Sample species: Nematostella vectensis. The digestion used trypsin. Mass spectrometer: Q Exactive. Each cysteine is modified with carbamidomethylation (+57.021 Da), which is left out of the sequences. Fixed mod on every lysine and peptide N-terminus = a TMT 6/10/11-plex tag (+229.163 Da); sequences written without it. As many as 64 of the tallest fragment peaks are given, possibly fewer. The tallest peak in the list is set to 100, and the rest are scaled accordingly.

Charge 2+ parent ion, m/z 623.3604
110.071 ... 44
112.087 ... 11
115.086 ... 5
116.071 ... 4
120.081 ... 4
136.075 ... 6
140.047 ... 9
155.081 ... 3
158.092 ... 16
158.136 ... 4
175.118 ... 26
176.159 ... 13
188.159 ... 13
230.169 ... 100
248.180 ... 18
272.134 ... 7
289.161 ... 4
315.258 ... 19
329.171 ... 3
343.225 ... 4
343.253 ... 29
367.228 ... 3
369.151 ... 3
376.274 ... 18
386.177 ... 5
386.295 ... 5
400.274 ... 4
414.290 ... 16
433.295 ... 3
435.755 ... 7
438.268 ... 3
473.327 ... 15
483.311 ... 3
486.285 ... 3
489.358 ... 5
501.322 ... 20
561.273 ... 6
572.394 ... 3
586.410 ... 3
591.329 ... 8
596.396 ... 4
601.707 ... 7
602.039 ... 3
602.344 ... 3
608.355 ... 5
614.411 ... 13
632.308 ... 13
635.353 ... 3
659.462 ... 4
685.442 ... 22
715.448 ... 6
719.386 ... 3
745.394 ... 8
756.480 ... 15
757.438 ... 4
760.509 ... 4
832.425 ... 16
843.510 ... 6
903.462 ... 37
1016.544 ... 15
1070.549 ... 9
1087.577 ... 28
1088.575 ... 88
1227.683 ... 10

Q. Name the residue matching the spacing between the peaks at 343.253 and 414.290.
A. Measured gap 71.037 versus residue mass 71.037: a match to alanine (A).

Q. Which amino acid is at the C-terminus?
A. Residue: arginine (R).

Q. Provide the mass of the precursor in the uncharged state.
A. Evaluating 2 × (m/z − 1.00728) gives 1244.706 Da.

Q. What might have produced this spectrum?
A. {"LASIAASNGGR": "high, 99%"}

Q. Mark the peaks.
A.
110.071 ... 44 ?
112.087 ... 11 R-NH3 immonium
115.086 ... 5 ?
116.071 ... 4 ?
120.081 ... 4 ?
136.075 ... 6 ?
140.047 ... 9 ?
155.081 ... 3 ?
158.092 ... 16 y1-NH3
158.136 ... 4 ?
175.118 ... 26 y1
176.159 ... 13 ?
188.159 ... 13 ?
230.169 ... 100 intact tag
248.180 ... 18 ?
272.134 ... 7 y3-NH3
289.161 ... 4 y3
315.258 ... 19 a1
329.171 ... 3 ?
343.225 ... 4 ?
343.253 ... 29 b1
367.228 ... 3 ?
369.151 ... 3 ?
376.274 ... 18 ?
386.177 ... 5 y4-NH3
386.295 ... 5 a2
400.274 ... 4 ?
414.290 ... 16 b2
433.295 ... 3 ?
435.755 ... 7 ?
438.268 ... 3 ?
473.327 ... 15 a3
483.311 ... 3 b3-H2O
486.285 ... 3 ?
489.358 ... 5 ?
501.322 ... 20 b3
561.273 ... 6 y6
572.394 ... 3 ?
586.410 ... 3 a4
591.329 ... 8 ?
596.396 ... 4 b4-H2O
601.707 ... 7 ?
602.039 ... 3 ?
602.344 ... 3 ?
608.355 ... 5 ?
614.411 ... 13 b4
632.308 ... 13 y7
635.353 ... 3 ?
659.462 ... 4 ?
685.442 ... 22 b5
715.448 ... 6 ?
719.386 ... 3 ?
745.394 ... 8 y8
756.480 ... 15 b6
757.438 ... 4 ?
760.509 ... 4 ?
832.425 ... 16 y9
843.510 ... 6 b7
903.462 ... 37 y10
1016.544 ... 15 ?
1070.549 ... 9 ?
1087.577 ... 28 ?
1088.575 ... 88 ?
1227.683 ... 10 ?